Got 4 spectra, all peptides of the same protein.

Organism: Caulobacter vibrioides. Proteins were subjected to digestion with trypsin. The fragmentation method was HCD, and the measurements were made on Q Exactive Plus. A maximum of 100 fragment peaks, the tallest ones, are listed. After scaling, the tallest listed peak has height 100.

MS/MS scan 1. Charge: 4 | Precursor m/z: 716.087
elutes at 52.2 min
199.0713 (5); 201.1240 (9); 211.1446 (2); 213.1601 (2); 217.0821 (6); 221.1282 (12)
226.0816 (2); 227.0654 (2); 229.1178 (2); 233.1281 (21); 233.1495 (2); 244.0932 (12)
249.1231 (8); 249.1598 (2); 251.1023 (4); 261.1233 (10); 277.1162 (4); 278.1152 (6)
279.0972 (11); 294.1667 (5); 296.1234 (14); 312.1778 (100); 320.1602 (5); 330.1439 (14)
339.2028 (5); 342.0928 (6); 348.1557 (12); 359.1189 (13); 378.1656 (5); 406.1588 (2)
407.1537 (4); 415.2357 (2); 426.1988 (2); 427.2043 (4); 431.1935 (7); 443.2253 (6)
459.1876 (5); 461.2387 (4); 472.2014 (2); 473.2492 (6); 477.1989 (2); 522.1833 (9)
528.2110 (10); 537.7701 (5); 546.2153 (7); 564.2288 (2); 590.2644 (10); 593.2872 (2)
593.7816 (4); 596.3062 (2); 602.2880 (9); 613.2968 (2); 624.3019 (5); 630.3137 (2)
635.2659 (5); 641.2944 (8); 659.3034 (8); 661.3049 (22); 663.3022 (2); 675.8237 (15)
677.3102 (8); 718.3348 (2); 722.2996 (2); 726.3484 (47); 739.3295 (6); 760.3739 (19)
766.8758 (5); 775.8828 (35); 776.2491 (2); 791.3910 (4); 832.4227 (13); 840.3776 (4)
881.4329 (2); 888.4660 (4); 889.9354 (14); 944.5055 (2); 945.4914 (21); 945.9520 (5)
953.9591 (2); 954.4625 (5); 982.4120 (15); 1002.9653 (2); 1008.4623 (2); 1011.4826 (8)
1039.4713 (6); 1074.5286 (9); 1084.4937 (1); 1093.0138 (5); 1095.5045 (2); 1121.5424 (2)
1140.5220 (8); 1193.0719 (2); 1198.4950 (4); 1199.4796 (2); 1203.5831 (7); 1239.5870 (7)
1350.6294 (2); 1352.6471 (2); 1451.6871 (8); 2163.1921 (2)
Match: ESPYSLYDQDLVTFEEGKVAYDHR (almost certain, 99%)
Identified fragments:
ion	m/z
b2-H2O+	199.07
internal-SL	201.12
internal-LV	213.16
b2+	217.08
internal-TF-CO	221.13
internal-DL	229.12
internal-PY-CO	233.13
internal-DQ	244.09
internal-TF	249.12
internal-YS	251.10
internal-PY	261.12
internal-FE	277.12
internal-YD	279.10
y2-H2O+	294.17
b3-H2O+	296.12
y2+	312.18
internal-SPY-H2O	330.14
internal-SPY	348.16
internal-DQD	359.12
internal-TFE	378.17
internal-FEE	406.16
internal-YDQ	407.15
y3+	427.20
b4-H2O+	459.19
internal-PYSL	461.24
internal-DQDL	472.20
y8++	473.25
b4+	477.20
internal-YDQD	522.18
y9++	537.77
b5-H2O+	546.22
b5+	564.23
y4+	590.26
y10-H2O++	593.29
y10-NH3++	593.78
y10++	602.29
internal-PYSLY	624.30
b6-H2O+	659.30
y5+	661.30
y11++	675.82
b6+	677.31
y12++	726.35
internal-PYSLYD	739.33
y6+	760.37
y13-H2O++	766.88
y13++	775.88
y14++	832.42
b7+	840.38
y15-NH3++	881.43
y7+	888.47
y15++	889.94
y8+	945.49
y16++	953.96
y16++ isotope	954.46
y17-NH3++	1002.97
y17++	1011.48
y9+	1074.53
y18-NH3++	1084.49
y18++	1093.01
y20++	1193.07
b10+	1198.50
y10+	1203.58
y11+	1350.63
y12+	1451.69

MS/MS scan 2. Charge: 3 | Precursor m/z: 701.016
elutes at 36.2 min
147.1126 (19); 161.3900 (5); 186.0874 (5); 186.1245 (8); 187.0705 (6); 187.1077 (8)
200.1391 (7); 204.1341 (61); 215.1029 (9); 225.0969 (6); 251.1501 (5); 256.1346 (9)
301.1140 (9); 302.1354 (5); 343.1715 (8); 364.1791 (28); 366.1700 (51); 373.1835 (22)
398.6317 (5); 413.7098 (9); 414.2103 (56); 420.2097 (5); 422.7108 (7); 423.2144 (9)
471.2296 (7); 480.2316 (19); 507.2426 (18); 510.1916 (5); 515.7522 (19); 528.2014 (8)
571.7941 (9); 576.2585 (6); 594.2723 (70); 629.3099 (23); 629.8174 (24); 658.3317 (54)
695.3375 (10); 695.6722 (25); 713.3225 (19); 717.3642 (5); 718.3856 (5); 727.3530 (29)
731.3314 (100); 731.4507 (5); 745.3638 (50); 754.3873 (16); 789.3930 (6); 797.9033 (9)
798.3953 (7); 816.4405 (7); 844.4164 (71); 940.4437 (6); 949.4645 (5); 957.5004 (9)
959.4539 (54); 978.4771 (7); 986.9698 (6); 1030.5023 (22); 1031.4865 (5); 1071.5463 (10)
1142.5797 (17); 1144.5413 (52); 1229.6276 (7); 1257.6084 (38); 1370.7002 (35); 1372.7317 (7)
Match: RGEAPFSVDANLLHSSSEGK (almost certain, 99%)
Identified fragments:
ion	m/z
y1+	147.11
internal-AN	186.09
y2-H2O+	186.12
internal-GE	187.07
y2-NH3+	187.11
y2+	204.13
internal-VD	215.10
internal-HS	225.10
internal-LH	251.15
b5++	256.13
internal-DAN	301.11
internal-SVD	302.14
b3+	343.17
b7-H2O++	364.18
y7++	366.17
b7++	373.18
b8-H2O++	413.71
b4+	414.21
y4+	420.21
y8++	422.71
b9-H2O++	471.23
b9++	480.23
y5+	507.24
b10++	515.75
y11++	571.79
y6-H2O+	576.26
y6+	594.27
b12++	629.31
b12++ isotope	629.82
b6+	658.33
p-NH3+++	695.34
y7-H2O+	713.32
a7+	717.36
b7-H2O+	727.35
y7+	731.33
b7+	745.36
b14++	754.39
b15-NH3++	789.39
b15++	797.90
b18-H2O++	940.44
b18++	949.46
y9+	957.50
b9+	959.45
b10+	1030.50
y10+	1071.55
y11+	1142.58
b11+	1144.54
a12+	1229.63
b12+	1257.61
b13+	1370.70

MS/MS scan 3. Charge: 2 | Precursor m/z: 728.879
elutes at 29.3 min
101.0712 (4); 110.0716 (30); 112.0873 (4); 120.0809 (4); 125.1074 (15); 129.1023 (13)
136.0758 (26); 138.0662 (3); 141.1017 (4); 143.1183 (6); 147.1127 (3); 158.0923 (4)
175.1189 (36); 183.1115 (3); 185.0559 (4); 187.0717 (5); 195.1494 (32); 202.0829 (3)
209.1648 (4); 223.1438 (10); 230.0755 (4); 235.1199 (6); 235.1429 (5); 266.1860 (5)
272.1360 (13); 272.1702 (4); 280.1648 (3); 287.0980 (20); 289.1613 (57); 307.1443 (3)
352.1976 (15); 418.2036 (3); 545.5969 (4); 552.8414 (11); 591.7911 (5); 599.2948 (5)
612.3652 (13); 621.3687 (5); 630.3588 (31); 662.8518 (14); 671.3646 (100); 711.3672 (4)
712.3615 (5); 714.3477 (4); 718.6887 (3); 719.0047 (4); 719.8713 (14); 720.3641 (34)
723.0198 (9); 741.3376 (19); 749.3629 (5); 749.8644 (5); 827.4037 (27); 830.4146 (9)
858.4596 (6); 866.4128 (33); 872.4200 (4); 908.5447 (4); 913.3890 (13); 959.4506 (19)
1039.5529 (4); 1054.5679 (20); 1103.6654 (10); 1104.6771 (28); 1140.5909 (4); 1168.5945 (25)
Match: DNGVGRLDLVENR (almost certain, 99%)
Identified fragments:
ion	m/z
immonium R-NH3	112.09
y1-NH3+	158.09
y1+	175.12
a2+	202.08
b2+	230.08
y2-NH3+	272.14
b3+	287.10
y2+	289.16
y3+	418.20
b6+	599.29
y5+	630.36
y12-NH3++	662.85
y12++	671.36
p-H2O++	719.87
p-NH3++	720.36
b8+	827.40
y7+	858.46
b10+	1039.55
y9-NH3+	1054.57
b11+	1168.59

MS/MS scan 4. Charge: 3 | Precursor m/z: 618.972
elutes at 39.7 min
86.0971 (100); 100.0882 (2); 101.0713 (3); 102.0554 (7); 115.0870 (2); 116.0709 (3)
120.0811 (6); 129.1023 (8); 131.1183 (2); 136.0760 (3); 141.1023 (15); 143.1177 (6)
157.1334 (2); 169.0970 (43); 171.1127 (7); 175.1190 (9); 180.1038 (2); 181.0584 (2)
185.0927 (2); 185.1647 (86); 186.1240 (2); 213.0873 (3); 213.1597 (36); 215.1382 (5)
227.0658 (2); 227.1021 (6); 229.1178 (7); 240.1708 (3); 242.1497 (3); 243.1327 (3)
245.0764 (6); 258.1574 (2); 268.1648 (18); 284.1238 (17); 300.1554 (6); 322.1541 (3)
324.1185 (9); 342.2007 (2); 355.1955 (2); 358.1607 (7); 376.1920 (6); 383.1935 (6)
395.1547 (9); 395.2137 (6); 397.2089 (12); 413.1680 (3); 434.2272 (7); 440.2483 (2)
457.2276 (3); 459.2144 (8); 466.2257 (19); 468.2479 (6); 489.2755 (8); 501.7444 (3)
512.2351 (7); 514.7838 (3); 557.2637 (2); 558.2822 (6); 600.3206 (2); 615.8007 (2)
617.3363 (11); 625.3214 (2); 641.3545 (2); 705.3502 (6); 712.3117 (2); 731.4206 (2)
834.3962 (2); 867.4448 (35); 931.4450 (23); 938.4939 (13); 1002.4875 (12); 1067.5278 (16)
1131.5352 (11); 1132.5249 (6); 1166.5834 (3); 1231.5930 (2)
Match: VLEDPAVEAPEFVHM(+15.99)R (almost certain, 99%)
Identified fragments:
ion	m/z
immonium L/I	86.10
immonium E	102.06
immonium F	120.08
internal-PA-CO	141.10
internal-AV-CO	143.12
internal-PA	169.10
internal-AV	171.11
y1+	175.12
internal-DP-CO	185.09
a2+	185.16
internal-DP	213.09
b2+	213.16
internal-LE-CO	215.14
internal-ED-H2O	227.07
internal-PE	227.10
internal-VE	229.12
internal-LE	243.13
internal-ED	245.08
y2-CH4SO+	258.16
internal-PAV	268.16
internal-DPA	284.12
internal-AVE	300.16
y2+	322.15
b3+	342.20
internal-LED	358.16
internal-DPAV	383.19
y3-CH4SO+	395.21
internal-PAVE	397.21
internal-EDPA	413.17
y7-CH4SO++	434.23
b4+	457.23
y3+	459.21
y7++	466.23
internal-PAVEA	468.25
y8++	501.74
y9-H2O++	557.26
y4+	558.28
y10++	615.80
b6+	625.32
y5-CH4SO+	641.35
y5+	705.35
y6+	834.40
y7-CH4SO+	867.44
y7+	931.45
y8+	1002.49
y9-CH4SO+	1067.53
y9+	1131.54

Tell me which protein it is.
Argininosuccinate synthase (argG, B8GXL9).

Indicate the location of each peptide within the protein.
RGEAPFSVDANLLHSSSEGK (177-196), VLEDPAVEAPEFVHMR (197-212), DNGVGRLDLVENR (258-270), ESPYSLYDQDLVTFEEGKVAYDHR (362-385).

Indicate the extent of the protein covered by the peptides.
Coverage = 73/408 residues = 18%.